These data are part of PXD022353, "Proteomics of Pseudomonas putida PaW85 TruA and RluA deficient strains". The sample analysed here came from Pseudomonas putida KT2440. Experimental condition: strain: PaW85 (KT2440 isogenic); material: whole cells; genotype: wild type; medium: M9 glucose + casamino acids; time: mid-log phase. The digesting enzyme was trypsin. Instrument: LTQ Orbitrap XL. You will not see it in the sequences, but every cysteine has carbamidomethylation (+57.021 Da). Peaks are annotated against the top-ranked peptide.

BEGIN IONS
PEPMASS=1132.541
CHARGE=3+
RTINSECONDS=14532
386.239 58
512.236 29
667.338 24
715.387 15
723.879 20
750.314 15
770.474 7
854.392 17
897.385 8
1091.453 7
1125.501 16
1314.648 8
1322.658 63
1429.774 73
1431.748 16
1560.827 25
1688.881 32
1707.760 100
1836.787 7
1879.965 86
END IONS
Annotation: y6 750.314; y7 +F 897.385; y9 +DL 1125.501; y14 1707.760; y14(2+) 854.392; y15 +E 1836.787; b11(2+) 667.338; b12(2+) +L 723.879; b14 +IE 1688.881; b22-18(2+) 1314.648
Possible identities:
* PRPAWSLYAYQLIEPDEQLDLFACQESR (0.90)
Monoisotopic mass: 3394.6292 Da; Backbone bonds with an ion: 7 of 27; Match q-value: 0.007; Protein: Uncharacterized protein (PP_2319, Q88KH1); Location: 12-39; Protein's organism: Pseudomonas putida; Stretches of unproven order: P1-Q11, P15-L19, D20-L21, A23-R28